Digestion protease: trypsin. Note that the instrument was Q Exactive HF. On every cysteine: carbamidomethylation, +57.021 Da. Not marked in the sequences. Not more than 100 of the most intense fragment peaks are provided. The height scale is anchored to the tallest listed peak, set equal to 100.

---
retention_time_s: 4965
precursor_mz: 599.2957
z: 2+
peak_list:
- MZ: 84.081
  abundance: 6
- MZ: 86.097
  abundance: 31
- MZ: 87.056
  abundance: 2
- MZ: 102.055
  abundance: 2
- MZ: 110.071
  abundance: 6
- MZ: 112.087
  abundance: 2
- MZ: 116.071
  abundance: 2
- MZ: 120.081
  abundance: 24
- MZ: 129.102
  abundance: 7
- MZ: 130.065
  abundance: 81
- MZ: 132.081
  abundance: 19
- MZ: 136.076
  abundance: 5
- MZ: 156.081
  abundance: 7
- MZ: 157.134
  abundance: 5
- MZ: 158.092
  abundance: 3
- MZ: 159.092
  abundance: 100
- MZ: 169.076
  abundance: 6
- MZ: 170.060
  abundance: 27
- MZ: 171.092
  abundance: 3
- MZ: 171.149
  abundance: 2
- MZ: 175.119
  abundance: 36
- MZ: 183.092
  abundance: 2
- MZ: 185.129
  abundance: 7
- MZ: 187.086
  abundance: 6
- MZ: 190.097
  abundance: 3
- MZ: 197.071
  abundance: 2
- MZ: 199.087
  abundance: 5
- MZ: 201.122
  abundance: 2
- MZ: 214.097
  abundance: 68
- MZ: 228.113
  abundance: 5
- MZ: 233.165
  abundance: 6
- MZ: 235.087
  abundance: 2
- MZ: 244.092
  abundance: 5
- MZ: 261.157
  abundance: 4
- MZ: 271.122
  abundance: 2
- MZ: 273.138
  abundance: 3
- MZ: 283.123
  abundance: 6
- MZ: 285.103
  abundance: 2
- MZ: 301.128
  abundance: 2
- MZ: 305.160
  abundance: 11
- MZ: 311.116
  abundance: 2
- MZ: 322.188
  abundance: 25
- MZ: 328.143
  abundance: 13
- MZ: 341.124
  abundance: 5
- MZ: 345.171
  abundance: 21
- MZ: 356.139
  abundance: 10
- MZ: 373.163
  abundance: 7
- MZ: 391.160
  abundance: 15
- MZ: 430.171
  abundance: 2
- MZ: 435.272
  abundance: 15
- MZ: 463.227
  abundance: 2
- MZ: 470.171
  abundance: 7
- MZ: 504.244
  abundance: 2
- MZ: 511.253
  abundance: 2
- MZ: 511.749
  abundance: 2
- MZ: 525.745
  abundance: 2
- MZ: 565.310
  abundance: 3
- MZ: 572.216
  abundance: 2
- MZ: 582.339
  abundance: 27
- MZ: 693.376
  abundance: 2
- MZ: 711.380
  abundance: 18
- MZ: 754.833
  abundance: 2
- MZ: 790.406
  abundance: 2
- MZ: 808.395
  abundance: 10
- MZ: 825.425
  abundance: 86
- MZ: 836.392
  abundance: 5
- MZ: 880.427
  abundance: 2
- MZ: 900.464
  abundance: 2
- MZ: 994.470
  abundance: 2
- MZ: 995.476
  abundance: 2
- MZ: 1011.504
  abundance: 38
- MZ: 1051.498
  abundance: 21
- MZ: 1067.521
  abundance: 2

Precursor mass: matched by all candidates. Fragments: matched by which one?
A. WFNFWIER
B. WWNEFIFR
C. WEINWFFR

B: WWNEFIFR. Counting the matched b and y ions gives 2 for A, 8 for B and 3 for C.

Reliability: almost certain, 99%
Peak annotations: [(86.097, "imm. L/I"), (87.056, "imm. N"), (102.055, "imm. E"), (112.087, "imm. R-NH3"), (120.081, "imm. F"), (158.092, "y(1)-NH3"), (159.092, "imm. W"), (175.119, "y(1)"), (244.092, "NE internal"), (301.128, "WN internal"), (305.160, "y(2)-NH3"), (322.188, "y(2)"), (345.171, "a(2)"), (373.163, "b(2)"), (391.160, "NEF internal"), (430.171, "WNE internal"), (435.272, "y(3)"), (504.244, "NEFI internal"), (565.310, "y(4)-NH3"), (582.339, "y(4)"), (693.376, "y(5)-H2O"), (711.380, "y(5)"), (808.395, "y(6)-NH3"), (825.425, "y(6)"), (994.470, "y(7)-NH3"), (995.476, "y(7)-NH3 13C"), (1011.504, "y(7)")]